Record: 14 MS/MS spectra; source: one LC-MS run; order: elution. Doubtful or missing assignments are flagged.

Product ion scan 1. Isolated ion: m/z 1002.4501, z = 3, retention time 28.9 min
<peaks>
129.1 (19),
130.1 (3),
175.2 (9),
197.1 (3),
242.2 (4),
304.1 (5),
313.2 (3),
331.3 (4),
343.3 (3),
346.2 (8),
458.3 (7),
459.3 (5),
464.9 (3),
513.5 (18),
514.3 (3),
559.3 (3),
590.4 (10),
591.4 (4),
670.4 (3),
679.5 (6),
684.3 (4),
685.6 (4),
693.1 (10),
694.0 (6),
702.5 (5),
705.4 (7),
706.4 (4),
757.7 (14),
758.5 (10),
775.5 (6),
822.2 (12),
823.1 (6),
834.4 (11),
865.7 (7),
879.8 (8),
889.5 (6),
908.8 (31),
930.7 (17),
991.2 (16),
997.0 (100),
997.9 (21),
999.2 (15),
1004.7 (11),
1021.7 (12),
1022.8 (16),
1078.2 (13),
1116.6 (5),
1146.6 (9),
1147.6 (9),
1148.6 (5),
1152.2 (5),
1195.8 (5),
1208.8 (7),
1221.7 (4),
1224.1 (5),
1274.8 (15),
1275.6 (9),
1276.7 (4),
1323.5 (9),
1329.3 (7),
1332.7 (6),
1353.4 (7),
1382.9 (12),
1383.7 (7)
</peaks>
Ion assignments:
175.2	y1 +R
346.2	y3 +GN
590.4	y5 +ML
705.4	y6 +D
834.4	y7 +E
1146.6	y10 +ALQ
1275.6	y11 +E
1224.1	y21 2+
1274.8	y22 2+ +T
1382.9	y24 2+ +TD
242.2	b2 +KL
343.3	b3 +T
458.3	b4 +D
559.3	b5 +T
889.5	b8 +SKD
1004.7	b9 +D
757.7	b13 2+
822.2	b14 2+ +E
930.7	b16 2+ +SE
1022.8	b18 2+ +AL
1208.8	b21 2+ +QED
591.4	y5 iso1
706.4	y6 iso1
1276.7	y11 iso1
Sequences that fit:
  KLTDTSKDDEN(deam)HEESEALQEDMLGNR (prob. 75%)
  KLTDTSKDDENHEESEALQ(deam)EDMLGNR (prob. 10%)
  other (prob. 15%)
The doubt is over which residue is modified.

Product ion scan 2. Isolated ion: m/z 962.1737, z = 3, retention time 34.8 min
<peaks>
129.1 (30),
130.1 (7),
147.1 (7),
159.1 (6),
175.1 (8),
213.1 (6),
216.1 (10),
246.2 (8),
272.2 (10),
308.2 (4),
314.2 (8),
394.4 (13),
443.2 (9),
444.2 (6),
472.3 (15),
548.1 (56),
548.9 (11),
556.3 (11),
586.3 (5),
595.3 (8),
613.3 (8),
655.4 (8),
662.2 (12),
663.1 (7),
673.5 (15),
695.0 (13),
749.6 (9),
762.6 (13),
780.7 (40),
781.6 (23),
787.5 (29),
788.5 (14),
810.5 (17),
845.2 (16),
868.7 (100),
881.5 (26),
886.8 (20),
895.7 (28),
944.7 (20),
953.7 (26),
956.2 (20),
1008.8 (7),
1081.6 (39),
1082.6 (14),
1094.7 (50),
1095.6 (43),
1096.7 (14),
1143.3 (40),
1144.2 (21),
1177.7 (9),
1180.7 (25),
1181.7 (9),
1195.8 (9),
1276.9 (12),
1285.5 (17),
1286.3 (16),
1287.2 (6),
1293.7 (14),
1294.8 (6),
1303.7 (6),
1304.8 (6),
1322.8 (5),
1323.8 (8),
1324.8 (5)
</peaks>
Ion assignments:
175.1	y1 +R
272.2	y2 +P
787.5	y7
1094.7	y10 +PPL
548.1	y10 2+
1195.8	y11 +T
1323.8	y12 +Q
1008.8	y19 2+
1285.5	y24 2+
314.2	b6 2+
868.7	b8 +LQ
1177.7	b11 +AHT
780.7	b15 2+
159.1	a2
394.4	b4-H2O or y7 2+
673.5	b13 2+ or y6-NH3
845.2	b16 2+ or y16-H2O 2+
895.7	b17 2+ or y17-H2O 2+
956.2	precursor-H2O 3+
788.5	y7 iso1
1095.6	y10 iso1
1324.8	y12 iso1
Sequences that fit:
  VSKPSQLQAHTPASQQTPPLPPYASPR picked at isotope +1 (prob. 35%)
  VSKPSQLQAHTPASQ(deam)QTPPLPPYASPR (prob. 30%)
  VSKPSQLQAHTPASQQ(deam)TPPLPPYASPR (prob. 15%)
  other (prob. 20%)

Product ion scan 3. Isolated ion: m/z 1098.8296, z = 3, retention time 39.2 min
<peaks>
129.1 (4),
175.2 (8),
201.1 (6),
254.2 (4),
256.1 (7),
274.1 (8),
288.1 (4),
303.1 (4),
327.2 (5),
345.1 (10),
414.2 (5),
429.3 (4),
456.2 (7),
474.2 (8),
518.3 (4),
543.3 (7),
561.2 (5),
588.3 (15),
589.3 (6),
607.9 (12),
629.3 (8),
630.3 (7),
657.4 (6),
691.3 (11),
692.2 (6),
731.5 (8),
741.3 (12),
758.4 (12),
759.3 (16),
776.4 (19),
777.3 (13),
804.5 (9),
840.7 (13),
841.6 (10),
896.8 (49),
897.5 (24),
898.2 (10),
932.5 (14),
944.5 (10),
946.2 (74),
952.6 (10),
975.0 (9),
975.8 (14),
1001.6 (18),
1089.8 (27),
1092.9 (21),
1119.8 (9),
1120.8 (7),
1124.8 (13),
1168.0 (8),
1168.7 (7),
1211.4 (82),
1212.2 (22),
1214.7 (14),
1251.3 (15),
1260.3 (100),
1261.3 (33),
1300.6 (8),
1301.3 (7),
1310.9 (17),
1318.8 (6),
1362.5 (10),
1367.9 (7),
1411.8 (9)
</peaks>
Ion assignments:
175.2	y1 +R
588.3	y5
691.3	y6 +C
804.5	y7 +L
932.5	y8 +Q
1214.7	y11 +PGK
607.9	y11 2+
897.5	y16 2+
946.2	y17 2+ +P
1124.8	y21 2+
1168.0	y22 2+ +S
1260.3	y24 2+ +PS
840.7	y24 3+
1310.9	y25 2+ +T
1367.9	y26 2+ +N
274.1	b3 +GSE
345.1	b4 +A
474.2	b5 +E
561.2	b6 +S
776.4	b8 +NT
1251.3	y24-H2O 2+
1318.8	y26-H3PO4 2+
1362.5	y27-H3PO4 2+
256.1	b3-H2O
327.2	b4-H2O
456.2	b5-H2O
543.3	b6-H2O
758.4	b8-H2O
759.3	b8-NH3
1211.4	y24-H3PO4 2+ or y23 2+
1092.9	precursor-H2O 3+
589.3	y5 iso1
692.2	y6 iso1
Sequences that fit:
  GSEAESNTPSSASAQPQLNGS(ph)PGKQLCPSQTR (prob. 90%)
Mods: phosphorylation on S21; Calculated monoisotopic mass: 3293.4620 Da; Share of listed intensity explained: 63%

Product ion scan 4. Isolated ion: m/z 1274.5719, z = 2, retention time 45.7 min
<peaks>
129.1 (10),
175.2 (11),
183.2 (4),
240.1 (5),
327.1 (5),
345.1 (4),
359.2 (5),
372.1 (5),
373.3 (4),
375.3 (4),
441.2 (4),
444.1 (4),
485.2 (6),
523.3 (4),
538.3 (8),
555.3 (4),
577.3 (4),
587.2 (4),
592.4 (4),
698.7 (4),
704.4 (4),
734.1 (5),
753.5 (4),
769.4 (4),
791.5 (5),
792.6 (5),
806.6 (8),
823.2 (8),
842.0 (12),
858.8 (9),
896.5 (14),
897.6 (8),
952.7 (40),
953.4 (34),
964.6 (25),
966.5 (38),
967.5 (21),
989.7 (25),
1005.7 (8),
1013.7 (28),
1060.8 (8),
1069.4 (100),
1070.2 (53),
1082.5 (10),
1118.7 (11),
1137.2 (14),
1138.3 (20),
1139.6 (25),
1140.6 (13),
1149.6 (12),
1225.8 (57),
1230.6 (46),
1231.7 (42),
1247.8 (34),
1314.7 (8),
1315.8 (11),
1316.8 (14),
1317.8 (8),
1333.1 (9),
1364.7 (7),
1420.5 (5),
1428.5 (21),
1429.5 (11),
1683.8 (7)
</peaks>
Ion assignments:
175.2	y1 +R
359.2	y3 +AI
806.6	y7
1005.7	y9 +AK
1118.7	y10 +L
1013.7	y18 2+
1149.6	y21 2+ +GSQ
523.3	b5
734.1	b7 +PN
964.6	y18-H3PO4 2+
823.2	b16-H3PO4 2+
1082.5	b21-H3PO4 2+
592.4	a6
1225.8	precursor-H3PO4 2+
Sequences that fit:
  SYGSQPNSPTS(ph)EDLAKTNMTAIR (prob. 35%)
  SYGSQPNS(ph)PTSEDLAKTNMTAIR (prob. 20%)
  SYGSQPNSPT(ph)SEDLAKTNMTAIR (prob. 15%)
  other (prob. 30%)
The doubt is over which residue is modified.

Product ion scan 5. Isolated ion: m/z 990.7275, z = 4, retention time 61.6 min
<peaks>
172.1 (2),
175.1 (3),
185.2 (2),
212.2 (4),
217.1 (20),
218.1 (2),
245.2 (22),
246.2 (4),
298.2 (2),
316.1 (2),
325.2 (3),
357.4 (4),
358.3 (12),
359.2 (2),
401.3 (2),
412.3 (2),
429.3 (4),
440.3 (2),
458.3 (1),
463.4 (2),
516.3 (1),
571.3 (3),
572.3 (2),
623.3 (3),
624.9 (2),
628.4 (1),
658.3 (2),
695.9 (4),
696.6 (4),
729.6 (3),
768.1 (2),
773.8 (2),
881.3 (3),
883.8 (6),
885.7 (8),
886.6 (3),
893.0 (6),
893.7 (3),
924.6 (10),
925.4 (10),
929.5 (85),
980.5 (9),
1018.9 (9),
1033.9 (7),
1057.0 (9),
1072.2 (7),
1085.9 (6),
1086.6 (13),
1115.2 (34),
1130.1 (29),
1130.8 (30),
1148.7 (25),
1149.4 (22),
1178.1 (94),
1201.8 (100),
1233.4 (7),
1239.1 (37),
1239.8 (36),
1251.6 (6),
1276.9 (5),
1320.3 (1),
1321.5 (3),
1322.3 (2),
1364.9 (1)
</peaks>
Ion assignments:
175.1	y1 +R
458.3	y4 +LVA
357.4	y6 2+ +RV
925.4	y8 +PD
463.4	y8 2+
885.7	y16 2+
893.0	y25 3+
980.5	y27 3+ +FD
1115.2	y31 3+
1148.7	y32 3+ +T
1178.1	y33 3+ +S
1276.9	y36 3+ +LLA
245.2	b2 +ML
358.3	b3 +L
429.3	b4 +A
516.3	b5 +S
924.6	b17 2+
696.6	y6-NH3
1086.6	b21-H2O 2+
1130.1	b22-H2O 2+
217.1	a2
1018.9	y28 3+ or y19-H2O 2+
1057.0	y20 2+ or y29 3+
359.2	b3 iso1
Sequences that fit:
  MLLASTSSDDFDRASYSGTSPSHSFISGEPDRVLVAR picked at isotope +1 (prob. 98%)
Mods: none; Calculated monoisotopic mass: 3957.8803 Da; Share of listed intensity explained: 44%

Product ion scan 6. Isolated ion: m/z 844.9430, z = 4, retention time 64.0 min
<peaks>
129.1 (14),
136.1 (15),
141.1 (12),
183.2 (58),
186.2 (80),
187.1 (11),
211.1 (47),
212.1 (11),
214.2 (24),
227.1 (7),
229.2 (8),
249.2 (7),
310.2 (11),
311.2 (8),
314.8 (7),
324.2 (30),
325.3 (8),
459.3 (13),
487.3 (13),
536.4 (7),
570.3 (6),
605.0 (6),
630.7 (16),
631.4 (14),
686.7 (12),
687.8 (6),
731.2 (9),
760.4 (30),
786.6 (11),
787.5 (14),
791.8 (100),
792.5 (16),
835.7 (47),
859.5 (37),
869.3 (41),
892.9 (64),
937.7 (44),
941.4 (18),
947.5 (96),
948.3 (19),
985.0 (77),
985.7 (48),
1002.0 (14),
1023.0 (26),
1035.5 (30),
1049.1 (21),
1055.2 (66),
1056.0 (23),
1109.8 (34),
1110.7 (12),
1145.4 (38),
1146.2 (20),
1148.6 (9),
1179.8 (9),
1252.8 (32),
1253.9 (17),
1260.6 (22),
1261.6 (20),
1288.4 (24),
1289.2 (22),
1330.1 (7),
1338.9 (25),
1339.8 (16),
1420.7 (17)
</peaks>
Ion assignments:
310.2	y2 +YK
536.4	y4 +LI
937.7	y16 2+
1002.0	y17 2+ +Q
1109.8	y19 2+ +CL
1145.4	y20 2+ +A
1252.8	y22 2+ +SQ
859.5	y23 3+ +A
1420.7	y25 2+ +YT
947.5	y25 3+
1023.0	y27 3+ +IL
1055.2	y28 3+ +P
214.2	b2 +NV
631.4	b12 2+
129.1	y1-H2O
1330.1	y24-H2O 2+
941.4	b9-H2O
186.2	a2
869.3	b16 2+ or y15 2+
985.7	b27 3+ or y26 3+
136.1	imm Y
Sequences that fit:
  NVPILYTASQACLQHPDVAAYKANR(cit)DLIYK (prob. 35%)
  NVPILYTASQACLQHPDVAAYKAN(deam)RDLIYK (prob. 25%)
  NVPILYTASQACLQ(deam)HPDVAAYKANRDLIYK (prob. 15%)
  NVPILYTASQACLQHPDVAAYKANRDLIYK picked at isotope +1 (prob. 15%)

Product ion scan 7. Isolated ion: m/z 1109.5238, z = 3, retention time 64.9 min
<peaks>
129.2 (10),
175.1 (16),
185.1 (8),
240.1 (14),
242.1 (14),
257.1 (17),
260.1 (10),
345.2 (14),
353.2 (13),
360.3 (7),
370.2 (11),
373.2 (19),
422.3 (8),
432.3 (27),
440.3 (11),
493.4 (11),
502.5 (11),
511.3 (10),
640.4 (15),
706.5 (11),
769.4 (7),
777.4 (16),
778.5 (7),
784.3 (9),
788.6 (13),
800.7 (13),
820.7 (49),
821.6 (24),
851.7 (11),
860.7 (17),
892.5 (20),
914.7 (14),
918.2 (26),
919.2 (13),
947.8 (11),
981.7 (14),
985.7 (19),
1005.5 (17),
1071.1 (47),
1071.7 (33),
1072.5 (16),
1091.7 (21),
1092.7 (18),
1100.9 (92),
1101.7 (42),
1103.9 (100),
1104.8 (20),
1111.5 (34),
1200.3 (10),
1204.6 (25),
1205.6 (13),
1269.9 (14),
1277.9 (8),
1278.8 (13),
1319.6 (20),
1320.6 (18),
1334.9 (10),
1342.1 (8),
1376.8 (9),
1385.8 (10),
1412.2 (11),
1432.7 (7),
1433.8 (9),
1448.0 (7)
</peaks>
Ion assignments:
175.1	y1 +R
432.3	y4 +GSL
502.5	y8 2+
860.7	y15 2+
918.2	y16 2+ +D
1334.9	y24 2+
947.8	y26 3+ +AT
1071.1	y30 3+
260.1	b3 +DSG
373.2	b4 +I
1376.8	b14
1448.0	b27 2+
185.1	b2-H2O
242.1	b3-H2O
640.4	b7-H2O
345.2	a4
Sequences that fit:
  DSGIIATITSSSENDDRSGSSLEWNRDGSLR picked at isotope +1 (prob. 85%)
  other (prob. 15%)
Mods: none; Calculated monoisotopic mass: 3324.5454 Da; Share of listed intensity explained: 22%

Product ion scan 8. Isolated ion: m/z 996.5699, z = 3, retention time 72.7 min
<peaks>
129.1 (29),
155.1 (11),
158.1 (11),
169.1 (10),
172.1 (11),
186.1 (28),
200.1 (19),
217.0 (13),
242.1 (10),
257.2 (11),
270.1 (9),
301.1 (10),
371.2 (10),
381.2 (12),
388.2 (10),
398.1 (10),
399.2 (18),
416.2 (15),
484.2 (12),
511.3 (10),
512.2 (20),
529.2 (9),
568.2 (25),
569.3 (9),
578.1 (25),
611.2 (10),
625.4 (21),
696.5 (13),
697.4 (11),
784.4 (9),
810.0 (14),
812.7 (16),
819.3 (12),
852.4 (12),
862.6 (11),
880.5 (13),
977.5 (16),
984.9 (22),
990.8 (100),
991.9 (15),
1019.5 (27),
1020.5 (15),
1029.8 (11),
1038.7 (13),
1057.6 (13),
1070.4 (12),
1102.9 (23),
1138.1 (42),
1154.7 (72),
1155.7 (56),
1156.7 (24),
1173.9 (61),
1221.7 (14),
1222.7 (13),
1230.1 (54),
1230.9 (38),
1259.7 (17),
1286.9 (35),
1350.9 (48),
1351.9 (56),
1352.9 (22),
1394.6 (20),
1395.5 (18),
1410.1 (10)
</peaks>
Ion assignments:
1057.6	y9
1154.7	y10 +P
578.1	y10 2+
1350.9	y12 +PV
1038.7	y18 2+
1102.9	y19 2+ +Q
1138.1	y20 2+ +A
1173.9	y21 2+ +A
1230.1	y22 2+ +L
1286.9	y23 2+ +I
200.1	b2 +QA
416.2	b4 +SE
529.2	b5 +I
784.4	b8 +LAA
129.1	y1-H2O
257.2	y2-H2O
371.2	y3-NH3
1029.8	y18-H2O 2+
270.1	b3-NH3
398.1	b4-H2O
399.2	b4-NH3
511.3	b5-H2O
512.2	b5-NH3
625.4	b6-NH3
696.5	b7-NH3
172.1	a2
388.2	y3 or a4
990.8	precursor-H2O 3+
1155.7	y10 iso1
Sequences that fit:
  QASEILAAQNLLQ(deam)KQPVPLEQVEALKK (prob. 30%)
  QASEILAAQN(deam)LLQKQPVPLEQVEALKK (prob. 30%)
  QASEILAAQNLLQKQ(deam)PVPLEQVEALKK (prob. 20%)
  QASEILAAQ(deam)NLLQKQPVPLEQVEALKK (prob. 5%)
  other (prob. 15%)
The doubt is over which residue is modified.

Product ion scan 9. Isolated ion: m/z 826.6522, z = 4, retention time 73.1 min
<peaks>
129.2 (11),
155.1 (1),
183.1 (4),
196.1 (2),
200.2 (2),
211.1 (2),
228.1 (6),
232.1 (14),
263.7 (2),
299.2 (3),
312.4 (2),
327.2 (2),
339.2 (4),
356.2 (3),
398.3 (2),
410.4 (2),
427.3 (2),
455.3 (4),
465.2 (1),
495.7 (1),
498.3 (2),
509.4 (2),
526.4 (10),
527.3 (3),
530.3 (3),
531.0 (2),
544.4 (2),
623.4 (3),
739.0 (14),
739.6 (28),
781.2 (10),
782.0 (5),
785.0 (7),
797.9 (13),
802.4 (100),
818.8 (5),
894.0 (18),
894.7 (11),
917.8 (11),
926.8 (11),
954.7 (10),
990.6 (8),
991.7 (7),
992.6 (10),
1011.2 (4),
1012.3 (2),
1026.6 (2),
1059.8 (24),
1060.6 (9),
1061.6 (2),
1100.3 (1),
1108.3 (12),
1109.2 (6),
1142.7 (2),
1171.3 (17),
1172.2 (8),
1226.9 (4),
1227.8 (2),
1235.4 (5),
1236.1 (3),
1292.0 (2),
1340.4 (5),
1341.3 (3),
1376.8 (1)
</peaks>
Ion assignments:
232.1	y2 +GR
785.0	y13 2+
1059.8	y18 2+
1108.3	y19 2+ +P
739.0	y19 3+
926.8	y24 3+
228.1	b2 +KV
356.2	b3 +Q
455.3	b4 +V
526.4	b5 +A
1142.7	y20-H3PO4 2+
1235.4	y22-H3PO4 2+
917.8	y25-H3PO4 3+
339.2	b3-NH3
990.6	b10-H3PO4
427.3	a4
498.3	a5
781.2	y21-H3PO4 3+ or b22-H3PO4 3+
954.7	y16 2+ or b18-H3PO4 2+
802.4	precursor-H3PO4 4+
527.3	b5 iso1
Sequences that fit:
  KVQVAPLQGS(ph)PPLSHDDRGFEVIEEFDGR picked at isotope +1 (prob. 90%)
Mods: phosphorylation on S10; Calculated monoisotopic mass: 3301.5769 Da; Share of listed intensity explained: 55%

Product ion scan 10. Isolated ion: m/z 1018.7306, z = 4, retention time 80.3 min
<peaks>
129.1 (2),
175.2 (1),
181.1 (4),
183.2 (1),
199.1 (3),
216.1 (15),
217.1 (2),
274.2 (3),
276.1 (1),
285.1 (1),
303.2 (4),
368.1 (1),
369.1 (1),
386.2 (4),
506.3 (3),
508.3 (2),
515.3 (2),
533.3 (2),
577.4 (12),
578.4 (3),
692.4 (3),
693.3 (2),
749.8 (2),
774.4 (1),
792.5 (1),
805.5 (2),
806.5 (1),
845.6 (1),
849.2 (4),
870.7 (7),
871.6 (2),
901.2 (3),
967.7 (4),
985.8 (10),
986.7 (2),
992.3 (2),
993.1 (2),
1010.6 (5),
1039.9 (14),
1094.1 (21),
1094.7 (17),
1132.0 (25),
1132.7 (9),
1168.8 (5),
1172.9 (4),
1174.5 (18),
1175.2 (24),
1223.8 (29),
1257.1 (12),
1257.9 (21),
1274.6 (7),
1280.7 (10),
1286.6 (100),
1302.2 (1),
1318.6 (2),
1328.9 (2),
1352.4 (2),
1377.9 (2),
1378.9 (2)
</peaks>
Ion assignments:
506.3	y4
577.4	y5 +A
692.4	y6 +D
805.5	y7 +L
870.7	y16 2+
1172.9	y21 2+
967.7	y26 3+
1010.6	y27 3+ +E
1039.9	y28 3+ +S
1094.1	y29 3+ +Y
1132.0	y30 3+ +L
1174.5	y31 3+ +Q
1257.1	y33 3+ +TF
216.1	b2 +SQ
303.2	b3 +S
199.1	b2-NH3
386.2	b4-H2O
578.4	y5 iso1
693.3	y6 iso1
806.5	y7 iso1
Sequences that fit:
  SQSTFQLYSEAEREASWSEDRPGTPESPLLDAPFSR picked at isotope +1 (prob. 85%)
  other (prob. 15%)
Mods: none; Calculated monoisotopic mass: 4069.8930 Da; Share of listed intensity explained: 36%

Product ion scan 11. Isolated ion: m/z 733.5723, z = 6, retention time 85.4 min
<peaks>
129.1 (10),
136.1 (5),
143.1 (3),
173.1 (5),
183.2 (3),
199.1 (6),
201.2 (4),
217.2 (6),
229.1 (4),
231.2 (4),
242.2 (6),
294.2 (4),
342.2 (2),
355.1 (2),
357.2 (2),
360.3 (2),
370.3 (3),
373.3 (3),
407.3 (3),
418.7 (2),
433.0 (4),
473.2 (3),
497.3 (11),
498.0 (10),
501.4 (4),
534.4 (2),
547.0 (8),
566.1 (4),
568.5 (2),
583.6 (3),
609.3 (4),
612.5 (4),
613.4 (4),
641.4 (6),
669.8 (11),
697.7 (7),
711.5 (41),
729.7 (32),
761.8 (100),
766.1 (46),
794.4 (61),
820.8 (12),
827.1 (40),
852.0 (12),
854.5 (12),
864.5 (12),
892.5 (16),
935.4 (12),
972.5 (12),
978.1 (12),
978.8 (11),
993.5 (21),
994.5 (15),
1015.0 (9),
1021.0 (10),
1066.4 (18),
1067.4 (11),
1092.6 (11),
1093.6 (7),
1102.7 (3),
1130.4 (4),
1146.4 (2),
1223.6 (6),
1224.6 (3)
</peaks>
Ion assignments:
1066.4	y19 2+
1130.4	y20 2+ +K
820.8	y22 3+ +SI
854.5	y23 3+ +T
892.5	y24 3+ +N
935.4	y25 3+ +E
978.1	y26 3+ +Q
1021.0	y27 3+ +Q
294.2	b3 +VGH
407.3	b4 +L
864.5	b9
433.0	b9 2+
993.5	b10 +E
1092.6	b11 +V
547.0	b11 2+
342.2	y3-NH3
129.1	a2
497.3	b10 2+ or y4-H2O
994.5	b10 iso1
1093.6	b11 iso1
Sequences that fit:
  VGHLSEGAIEVMIQQENTSIKPILQVINIRPISTGNRSPR picked at isotope +1 (prob. 80%)
  other (prob. 20%)

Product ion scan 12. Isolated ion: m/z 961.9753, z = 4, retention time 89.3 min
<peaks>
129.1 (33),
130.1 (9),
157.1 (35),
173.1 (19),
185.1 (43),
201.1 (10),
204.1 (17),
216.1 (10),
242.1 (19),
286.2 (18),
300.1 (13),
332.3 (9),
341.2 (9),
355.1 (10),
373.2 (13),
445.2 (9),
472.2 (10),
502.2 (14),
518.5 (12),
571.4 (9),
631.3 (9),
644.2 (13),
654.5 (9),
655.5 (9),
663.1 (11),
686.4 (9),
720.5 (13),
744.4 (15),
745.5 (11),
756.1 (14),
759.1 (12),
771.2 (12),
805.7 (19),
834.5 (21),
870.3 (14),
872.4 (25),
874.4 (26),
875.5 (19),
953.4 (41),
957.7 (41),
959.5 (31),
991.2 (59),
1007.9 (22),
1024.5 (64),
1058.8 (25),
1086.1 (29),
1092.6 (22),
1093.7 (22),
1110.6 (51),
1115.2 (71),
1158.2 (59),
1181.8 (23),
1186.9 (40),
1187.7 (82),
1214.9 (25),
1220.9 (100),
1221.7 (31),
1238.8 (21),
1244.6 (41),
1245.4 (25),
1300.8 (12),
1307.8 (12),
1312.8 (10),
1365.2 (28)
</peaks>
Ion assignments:
204.1	y2 +GK
332.3	y3 +Q
445.2	y4 +L
631.3	y6 +EG
744.4	y7 +L
872.4	y8 +K
518.5	y9 2+ +Y
720.5	y13 2+
756.1	y14 2+ +A
805.7	y15 2+ +V
1007.9	y18 2+ +FEE
1058.8	y19 2+ +T
1186.9	y21 2+ +QQ
953.4	y25 3+
991.2	y26 3+ +L
1086.1	y28 3+ +WV
1158.2	y30 3+ +ES
1220.9	y32 3+ +TS
1244.6	y33 3+ +A
185.1	b2 +IA
286.2	b3 +T
373.2	b4 +S
874.4	b8
129.1	y1-H2O
355.1	b4-H2O
571.4	b6-H2O
157.1	a2
502.2	y5 or b5
1115.2	y29 3+ or b29 3+
Sequences that fit:
  IATSESWVLEDLKQQTFEEVADSSDYKLEGLQGK picked at isotope +1 (prob. 60%)
  IATSESWVLEDLKQ(deam)QTFEEVADSSDYKLEGLQGK (prob. 15%)
  IATSESWVLEDLKQQ(deam)TFEEVADSSDYKLEGLQGK (prob. 10%)

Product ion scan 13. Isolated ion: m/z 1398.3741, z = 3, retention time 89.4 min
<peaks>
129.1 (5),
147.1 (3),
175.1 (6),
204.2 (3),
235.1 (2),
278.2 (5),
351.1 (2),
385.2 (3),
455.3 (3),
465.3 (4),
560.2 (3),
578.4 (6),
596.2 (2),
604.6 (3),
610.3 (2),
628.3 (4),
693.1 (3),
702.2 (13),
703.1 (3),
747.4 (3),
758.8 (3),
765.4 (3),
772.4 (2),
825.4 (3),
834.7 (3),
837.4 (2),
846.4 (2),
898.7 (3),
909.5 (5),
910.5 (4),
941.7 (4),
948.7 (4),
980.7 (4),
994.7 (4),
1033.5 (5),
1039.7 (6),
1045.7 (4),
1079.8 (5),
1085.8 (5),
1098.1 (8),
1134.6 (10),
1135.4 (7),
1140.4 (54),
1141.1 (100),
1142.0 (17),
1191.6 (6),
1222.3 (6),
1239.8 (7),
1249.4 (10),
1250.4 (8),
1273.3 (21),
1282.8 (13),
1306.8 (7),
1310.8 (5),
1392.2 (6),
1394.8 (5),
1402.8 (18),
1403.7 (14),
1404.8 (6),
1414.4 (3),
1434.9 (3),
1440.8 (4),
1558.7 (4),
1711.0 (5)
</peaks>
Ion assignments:
147.1	y1 +K
204.2	y2 +G
351.1	y3 +F
465.3	y4 +N
578.4	y5 +L
834.7	y7 +QK
1402.8	y12
702.2	y12 2+
909.5	y16 2+
994.7	y18 2+ +GL
765.4	b8
1394.8	b14
129.1	y1-H2O
747.4	b8-H2O
1191.6	b12-NH3
1434.9	b29-H2O 2+
1403.7	y12 iso1
Sequences that fit:
  VSFSSSGLNSLEGEINKGPNVSGLQCAIPDLENQKLNFGK picked at isotope +2 (prob. 45%)
  VSFSSSGLNSLEGEINKGPNVSGLQCAIPDLEN(deam)QKLNFGK picked at isotope +1 (prob. 35%)
  VSFSSSGLNSLEGEINKGPN(deam)VSGLQCAIPDLENQKLNFGK picked at isotope +1 (prob. 5%)
  other (prob. 15%)
Either deamidation, or the instrument picked a heavier isotope.

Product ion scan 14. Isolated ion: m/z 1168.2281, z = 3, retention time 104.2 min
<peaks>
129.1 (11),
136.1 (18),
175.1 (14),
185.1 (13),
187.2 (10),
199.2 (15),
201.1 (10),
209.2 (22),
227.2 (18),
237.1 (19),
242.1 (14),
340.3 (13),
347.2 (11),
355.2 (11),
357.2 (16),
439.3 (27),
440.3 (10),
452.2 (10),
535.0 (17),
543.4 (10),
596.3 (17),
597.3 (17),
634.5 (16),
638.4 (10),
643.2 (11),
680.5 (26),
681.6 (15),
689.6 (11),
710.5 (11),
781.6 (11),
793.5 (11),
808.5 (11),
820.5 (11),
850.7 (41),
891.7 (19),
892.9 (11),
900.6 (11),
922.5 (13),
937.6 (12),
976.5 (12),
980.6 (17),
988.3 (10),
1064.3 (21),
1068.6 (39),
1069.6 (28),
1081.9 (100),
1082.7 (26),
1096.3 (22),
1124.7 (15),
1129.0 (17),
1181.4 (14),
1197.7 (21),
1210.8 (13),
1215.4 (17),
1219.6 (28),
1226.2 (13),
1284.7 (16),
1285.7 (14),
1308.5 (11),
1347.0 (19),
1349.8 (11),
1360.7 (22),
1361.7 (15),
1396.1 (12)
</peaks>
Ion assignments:
175.1	y1 +R
597.3	y4 +FFK
710.5	y5 +I
1068.6	y8 +PNF
535.0	y8 2+
1197.7	y9 +E
1360.7	y10 +Y
850.7	y13 2+ +PEI
1347.0	y21 2+
1396.1	y22 2+ +V
1081.9	y27 3+
357.2	b4
596.3	b7 +PAA
1181.4	b12
242.1	b3-H2O
136.1	imm Y
1069.6	y8 iso1
1361.7	y10 iso1
Sequences that fit:
  GSDPPAADVEIEYVTEEPEIYEPNFIFFKR picked at isotope +1 (prob. 85%)
  other (prob. 15%)
Mods: none; Calculated monoisotopic mass: 3500.6664 Da; Share of listed intensity explained: 39%

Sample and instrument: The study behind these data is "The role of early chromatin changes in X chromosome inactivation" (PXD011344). The material is from Mus musculus. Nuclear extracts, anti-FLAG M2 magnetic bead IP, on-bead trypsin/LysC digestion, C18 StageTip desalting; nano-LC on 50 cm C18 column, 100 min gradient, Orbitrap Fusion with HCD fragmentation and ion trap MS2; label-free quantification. Conditions of this sample: strain: TX1072 female embryonic stem cell line or derived clone; material: embryonic stem cell nuclear extract; extract: anti-FLAG immunoprecipitation, on-bead digest. The peptides come from proteins digested with trypsin. Mass spectrometer: Orbitrap Fusion. Fragmentation method: HCD. Fragment masses are of low resolution, good to about 0.5 m/z.